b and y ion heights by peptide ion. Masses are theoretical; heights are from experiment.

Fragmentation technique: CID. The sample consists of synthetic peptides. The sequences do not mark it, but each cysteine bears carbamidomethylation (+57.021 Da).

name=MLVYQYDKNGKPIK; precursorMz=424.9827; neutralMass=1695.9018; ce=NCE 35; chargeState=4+
1) 147.113  5 [y1]
2) 162.453  1 [y4^3+]
3) 179.128  2 [y3^2+]
4) 181.460  1 [y5^3+]
5) 219.475  10 [y6^3+]
6) 243.176  4 [y4^2+]
7) 245.132  102 [b2]
8) 260.197  1 [y2]
9) 262.173  14 [y7^3+]
10) 271.687  7 [y5^2+]
11) 300.515  3 [y8^3+]
12) 328.708  8 [y6^2+]
13) 344.200  16 [b3]
14) 357.250  26 [y3]
15) 392.756  30 [y7^2+]
16) 397.556  22 [y10^3+]
17) 447.560  2 [b11^3+]
18) 450.269  22 [y8^2+]
19) 451.910  126 [y11^3+]
20) 479.911  12 [b12^3+]
21) 484.933  999 [y12^3+]
22) 485.345  999 [y4]
23) 507.264  41 [b4]
24) 517.606  42 [b13^3+]
25) 522.628  652 [y13^3+]
26) 531.801  57 [y9^2+]
27) 542.366  3 [y5]
28) 578.279  14 [b9^2+]
29) 595.830  64 [y10^2+]
30) 606.790  7 [b10^2+]
31) 635.322  4 [b5]
32) 656.409  3 [y6]
33) 677.362  113 [y11^2+]
34) 719.363  7 [b12^2+]
35) 726.896  8 [y12^2+]
36) 783.438  2 [y13^2+]
37) 784.504  1 [y7]
38) 798.385  1 [b6]
39) 899.531  1 [y8]
40) 913.412  2 [b7]
41) 1062.594  1 [y9]
42) 1190.653  1 [y10]
END

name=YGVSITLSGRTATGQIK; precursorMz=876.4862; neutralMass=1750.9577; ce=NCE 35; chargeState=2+
1) 260.197  63 [y2]
2) 320.160  49 [b3]
3) 388.255  54 [y3]
4) 407.193  63 [b4]
5) 445.277  176 [y4]
6) 466.270  29 [y9^2+]
7) 509.786  11 [y10^2+]
8) 517.785  33 [b10^2+]
9) 520.277  54 [b5]
10) 546.325  179 [y5]
11) 566.328  19 [y11^2+]
12) 568.309  27 [b11^2+]
13) 616.852  109 [y12^2+]
14) 617.362  371 [y6]
15) 621.324  48 [b6]
16) 654.351  83 [b13^2+]
17) 673.394  167 [y13^2+]
18) 682.862  55 [b14^2+]
19) 716.910  445 [y14^2+]
20) 718.409  193 [y7]
21) 734.408  50 [b7]
22) 746.891  319 [b15^2+]
23) 766.444  193 [y15^2+]
24) 794.954  220 [y16^2+]
25) 803.433  281 [b16^2+]
26) 821.440  52 [b8]
27) 931.532  458 [y9]
28) 1018.564  845 [y10]
29) 1034.563  225 [b10]
30) 1131.648  421 [y11]
31) 1135.611  133 [b11]
32) 1206.648  388 [b12]
33) 1232.696  999 [y12]
34) 1307.695  328 [b13]
35) 1345.780  112 [y13]
36) 1364.717  134 [b14]
37) 1432.812  122 [y14]
38) 1492.775  529 [b15]
39) 1531.880  10 [y15]
40) 1588.902  18 [y16]
41) 1605.859  238 [b16]
END

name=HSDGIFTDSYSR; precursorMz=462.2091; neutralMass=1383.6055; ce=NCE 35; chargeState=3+
1) 175.119  92 [y1]
2) 199.077  62 [b4^2+]
3) 213.111  61 [y3^2+]
4) 225.098  37 [b2]
5) 255.619  22 [b5^2+]
6) 256.627  25 [y4^2+]
7) 262.151  252 [y2]
8) 314.140  129 [y5^2+]
9) 329.153  430 [b6^2+]
10) 340.125  56 [b3]
11) 364.664  474 [y6^2+]
12) 379.677  529 [b7^2+]
13) 397.147  170 [b4]
14) 425.214  394 [y3]
15) 437.190  267 [b8^2+]
16) 438.198  488 [y7^2+]
17) 480.707  452 [b9^2+]
18) 494.740  19 [y8^2+]
19) 510.231  999 [b5]
20) 512.246  470 [y4]
21) 523.251  39 [y9^2+]
22) 562.238  193 [b10^2+]
23) 580.765  76 [y10^2+]
24) 605.754  82 [b11^2+]
25) 624.281  33 [y11^2+]
26) 627.273  459 [y5]
27) 657.299  472 [b6]
28) 728.321  255 [y6]
29) 758.347  85 [b7]
30) 873.374  27 [b8]
31) 875.389  37 [y7]
32) 960.406  7 [b9]
33) 988.473  4 [y8]
34) 1045.495  1 [y9]
END

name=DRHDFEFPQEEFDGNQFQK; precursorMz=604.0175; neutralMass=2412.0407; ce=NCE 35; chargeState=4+
1) 175.412  3 [b4^3+]
2) 205.101  2 [b3^2+]
3) 224.435  5 [b5^3+]
4) 267.449  7 [b6^3+]
5) 272.135  7 [b2]
6) 275.171  47 [y2]
7) 275.653  47 [y4^2+]
8) 316.472  8 [b7^3+]
9) 336.148  10 [b5^2+]
10) 361.185  48 [y6^2+]
11) 391.509  53 [b9^3+]
12) 400.670  72 [b6^2+]
13) 409.194  19 [b3]
14) 418.698  53 [y7^2+]
15) 422.240  87 [y3]
16) 434.523  148 [b10^3+]
17) 474.204  183 [b7^2+]
18) 477.537  267 [b11^3+]
19) 492.233  214 [y8^2+]
20) 522.730  65 [b8^2+]
21) 524.221  29 [b4]
22) 526.560  165 [b12^3+]
23) 550.298  83 [y4]
24) 556.754  71 [y9^2+]
25) 564.902  81 [b13^3+]
26) 586.760  535 [b9^2+]
27) 621.275  15 [y10^2+]
28) 621.924  55 [b15^3+]
29) 651.281  249 [b10^2+]
30) 664.341  180 [y5]
31) 664.610  180 [b16^3+]
32) 671.290  60 [b5]
33) 685.305  45 [y11^2+]
34) 713.633  83 [b17^3+]
35) 714.645  149 [y17^3+]
36) 715.802  999 [b11^2+]
37) 721.363  215 [y6]
38) 733.831  57 [y12^2+]
39) 789.336  173 [b12^2+]
40) 800.332  54 [b6]
41) 807.365  34 [y13^2+]
42) 836.390  186 [y7]
43) 871.886  5 [y14^2+]
44) 947.401  41 [b7]
45) 983.458  111 [y8]
46) 996.411  151 [b16^2+]
47) 1002.934  4 [y16^2+]
48) 1044.453  4 [b8]
49) 1069.946  13 [b17^2+]
50) 1071.464  2 [y17^2+]
51) 1112.501  8 [y9]
52) 1149.514  1 [y18^2+]
53) 1241.543  3 [y10]
END

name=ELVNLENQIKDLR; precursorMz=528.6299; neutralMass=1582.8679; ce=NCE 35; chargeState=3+
1) 175.119  6 [y1]
2) 202.119  1 [y3^2+]
3) 243.134  50 [b2]
4) 266.166  53 [y4^2+]
5) 288.203  206 [y2]
6) 342.202  23 [b3]
7) 386.737  30 [y6^2+]
8) 403.230  19 [y3]
9) 456.245  10 [b4]
10) 531.325  2 [y4]
11) 564.822  422 [y9^2+]
12) 569.329  24 [b5]
13) 591.330  4 [b10^2+]
14) 621.844  999 [y10^2+]
15) 644.409  1 [y5]
16) 648.843  74 [b11^2+]
17) 671.378  247 [y11^2+]
18) 698.372  5 [b6]
19) 705.385  1 [b12^2+]
20) 727.920  5 [y12^2+]
21) 772.468  1 [y6]
22) 812.415  1 [b7]
23) 886.510  1 [y7]
24) 940.473  2 [b8]
25) 1015.553  1 [y8]
26) 1053.557  2 [b9]
27) 1181.652  1 [b10]
END

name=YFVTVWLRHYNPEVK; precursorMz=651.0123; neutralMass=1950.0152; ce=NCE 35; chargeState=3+
1) 188.116  1 [y3^2+]
2) 246.181  39 [y2]
3) 311.139  89 [b2]
4) 410.207  18 [b3]
5) 443.725  6 [y7^2+]
6) 472.277  16 [y4]
7) 511.255  16 [b4]
8) 521.775  34 [y8^2+]
9) 533.298  1 [b8^2+]
10) 578.317  33 [y9^2+]
11) 586.320  29 [y5]
12) 601.827  31 [b9^2+]
13) 610.324  13 [b5]
14) 671.357  140 [y10^2+]
15) 683.359  21 [b10^2+]
16) 720.891  99 [y11^2+]
17) 740.380  48 [b11^2+]
18) 749.383  28 [y6]
19) 771.415  434 [y12^2+]
20) 788.907  5 [b12^2+]
21) 796.403  12 [b6]
22) 820.949  999 [y13^2+]
23) 853.428  387 [b13^2+]
24) 886.442  22 [y7]
25) 894.483  133 [y14^2+]
26) 902.962  62 [b14^2+]
27) 909.487  7 [b7]
28) 1042.543  3 [y8]
29) 1065.588  6 [b8]
30) 1155.627  9 [y9]
31) 1202.647  4 [b9]
32) 1365.710  3 [b10]
33) 1479.753  1 [b11]
END

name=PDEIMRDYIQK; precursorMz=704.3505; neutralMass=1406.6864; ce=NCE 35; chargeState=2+
1) 213.087  25 [b2]
2) 275.171  71 [y2]
3) 342.130  86 [b3]
4) 388.255  48 [y3]
5) 411.727  2 [y6^2+]
6) 429.195  21 [b7^2+]
7) 455.214  55 [b4]
8) 477.247  4 [y7^2+]
9) 510.726  67 [b8^2+]
10) 533.789  64 [y8^2+]
11) 551.319  362 [y4]
12) 567.268  41 [b9^2+]
13) 586.254  22 [b5]
14) 598.311  999 [y9^2+]
15) 631.298  202 [b10^2+]
16) 655.824  93 [y10^2+]
17) 666.346  53 [y5]
18) 742.355  65 [b6]
19) 822.447  65 [y6]
20) 857.382  491 [b7]
21) 953.487  115 [y7]
22) 1020.445  235 [b8]
23) 1066.571  72 [y8]
24) 1133.530  745 [b9]
25) 1195.614  34 [y9]
26) 1261.588  394 [b10]
27) 1310.641  14 [y10]
END

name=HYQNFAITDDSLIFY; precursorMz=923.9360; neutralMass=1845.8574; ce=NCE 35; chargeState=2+
1) 301.130  2 [b2]
2) 329.150  194 [y2]
3) 429.188  16 [b3]
4) 437.714  4 [b7^2+]
5) 442.234  51 [y3]
6) 488.238  6 [b8^2+]
7) 543.231  51 [b4]
8) 555.318  20 [y4]
9) 603.265  10 [b10^2+]
10) 642.350  13 [y5]
11) 646.781  59 [b11^2+]
12) 690.299  83 [b5]
13) 703.323  186 [b12^2+]
14) 757.377  9 [y6]
15) 759.865  689 [b13^2+]
16) 761.337  138 [b6]
17) 833.399  999 [b14^2+]
18) 872.404  36 [y7]
19) 874.421  512 [b7]
20) 973.451  277 [y8]
21) 975.468  104 [b8]
22) 1086.535  81 [y9]
23) 1090.495  54 [b9]
24) 1157.573  35 [y10]
25) 1205.522  45 [b10]
26) 1292.554  54 [b11]
27) 1304.641  17 [y11]
28) 1405.638  260 [b12]
29) 1418.684  6 [y12]
30) 1518.722  516 [b13]
31) 1546.742  1 [y13]
32) 1665.791  1 [b14]
END

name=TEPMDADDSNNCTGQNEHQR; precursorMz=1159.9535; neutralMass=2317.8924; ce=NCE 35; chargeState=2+
1) 440.236  43 [y3]
2) 569.279  15 [y4]
3) 574.218  14 [b5]
4) 622.265  5 [y10^2+]
5) 645.255  112 [b6]
6) 683.322  75 [y5]
7) 722.803  39 [y12^2+]
8) 760.282  29 [b7]
9) 811.381  22 [y6]
10) 837.830  29 [y14^2+]
11) 868.402  102 [y7]
12) 873.348  166 [y15^2+]
13) 875.309  39 [b8]
14) 930.862  68 [y16^2+]
15) 969.450  84 [y8]
16) 1044.908  999 [y18^2+]
17) 1129.480  84 [y9]
18) 1190.427  5 [b11]
19) 1243.523  108 [y10]
20) 1350.457  4 [b12]
21) 1357.566  32 [y11]
22) 1444.598  237 [y12]
23) 1559.625  105 [y13]
24) 1636.585  9 [b15]
25) 1674.652  29 [y14]
26) 1745.689  57 [y15]
27) 1750.628  8 [b16]
28) 1860.716  9 [y16]
29) 1879.671  20 [b17]
END

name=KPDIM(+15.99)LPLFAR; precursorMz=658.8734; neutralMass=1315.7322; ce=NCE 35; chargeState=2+
1) 226.155  135 [b2]
2) 246.156  19 [y2]
3) 301.154  4 [b5^2+]
4) 302.184  5 [y5^2+]
5) 341.182  103 [b3]
6) 393.224  15 [y3]
7) 406.223  2 [b7^2+]
8) 432.244  11 [y7^2+]
9) 454.266  109 [b4]
10) 462.765  12 [b8^2+]
11) 488.786  32 [y8^2+]
12) 506.309  15 [y4]
13) 536.299  11 [b9^2+]
14) 546.299  14 [y9^2+]
15) 571.818  17 [b10^2+]
16) 594.826  999 [y10^2+]
17) 601.301  81 [b5]
18) 603.361  380 [y5]
19) 714.385  93 [b6]
20) 716.445  198 [y6]
21) 811.438  7 [b7]
22) 863.481  259 [y7]
23) 924.522  36 [b8]
24) 976.565  348 [y8]
25) 1071.591  21 [b9]
26) 1091.592  406 [y9]
27) 1142.628  50 [b10]
28) 1188.645  216 [y10]
END

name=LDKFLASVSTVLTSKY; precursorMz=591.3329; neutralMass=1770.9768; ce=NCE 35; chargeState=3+
1) 182.081  999 [y1]
2) 199.108  10 [y3^2+]
3) 229.118  12 [b2]
4) 306.174  20 [y5^2+]
5) 309.186  9 [b5^2+]
6) 310.176  107 [y2]
7) 355.708  11 [y6^2+]
8) 357.213  79 [b3]
9) 388.221  34 [b7^2+]
10) 397.208  316 [y3]
11) 406.232  22 [y7^2+]
12) 437.755  296 [b8^2+]
13) 449.748  27 [y8^2+]
14) 481.271  189 [b9^2+]
15) 498.256  526 [y4]
16) 499.282  158 [y9^2+]
17) 504.282  35 [b4]
18) 542.798  18 [y10^2+]
19) 578.316  9 [y11^2+]
20) 581.329  65 [b11^2+]
21) 611.340  794 [y5]
22) 617.366  86 [b5]
23) 637.871  235 [b12^2+]
24) 688.395  592 [b13^2+]
25) 688.403  592 [b6]
26) 710.408  143 [y6]
27) 731.911  316 [b14^2+]
28) 772.440  30 [y14^2+]
29) 775.435  103 [b7]
30) 811.456  78 [y7]
31) 829.954  26 [y15^2+]
32) 874.503  274 [b8]
33) 898.488  113 [y8]
34) 961.535  51 [b9]
35) 997.556  14 [y9]
36) 1062.583  47 [b10]
37) 1084.589  6 [y10]
38) 1161.651  147 [b11]
39) 1274.735  39 [b12]
40) 1375.783  31 [b13]
41) 1462.815  31 [b14]
END

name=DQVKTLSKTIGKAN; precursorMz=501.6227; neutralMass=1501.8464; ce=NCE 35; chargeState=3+
1) 195.111  13 [y4^2+]
2) 204.098  21 [y2]
3) 236.132  7 [b4^2+]
4) 244.093  295 [b2]
5) 251.653  49 [y5^2+]
6) 286.656  7 [b5^2+]
7) 302.177  61 [y6^2+]
8) 332.193  45 [y3]
9) 343.161  107 [b3]
10) 343.198  107 [b6^2+]
11) 366.224  61 [y7^2+]
12) 386.714  28 [b7^2+]
13) 389.214  380 [y4]
14) 409.740  51 [y8^2+]
15) 450.761  84 [b8^2+]
16) 466.282  126 [y9^2+]
17) 471.256  139 [b4]
18) 501.285  1 [b9^2+]
19) 502.298  25 [y5]
20) 516.806  121 [y10^2+]
21) 572.304  195 [b5]
22) 580.854  294 [y11^2+]
23) 586.338  219 [b11^2+]
24) 603.346  528 [y6]
25) 630.388  999 [y12^2+]
26) 650.385  205 [b12^2+]
27) 685.388  251 [b6]
28) 685.904  251 [b13^2+]
29) 694.417  40 [y13^2+]
30) 731.441  44 [y7]
31) 772.420  128 [b7]
32) 818.473  25 [y8]
33) 900.515  172 [b8]
34) 931.557  9 [y9]
35) 1001.563  3 [b9]
36) 1032.605  20 [y10]
37) 1114.647  3 [b10]
38) 1171.668  3 [b11]
END

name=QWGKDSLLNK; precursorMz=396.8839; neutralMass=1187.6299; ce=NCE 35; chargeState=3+
1) 131.081  5 [y2^2+]
2) 147.113  52 [y1]
3) 187.624  53 [y3^2+]
4) 244.166  142 [y4^2+]
5) 261.156  99 [y2]
6) 287.682  45 [y5^2+]
7) 308.148  7 [b5^2+]
8) 315.145  24 [b2]
9) 345.195  86 [y6^2+]
10) 351.664  22 [b6^2+]
11) 372.167  18 [b3]
12) 374.240  999 [y3]
13) 408.206  20 [b7^2+]
14) 409.243  52 [y7^2+]
15) 437.753  481 [y8^2+]
16) 464.748  24 [b8^2+]
17) 487.324  144 [y4]
18) 500.262  9 [b4]
19) 521.769  110 [b9^2+]
20) 530.793  101 [y9^2+]
21) 574.356  50 [y5]
22) 615.289  7 [b5]
23) 689.383  24 [y6]
24) 815.405  1 [b7]
25) 874.499  1 [y8]
END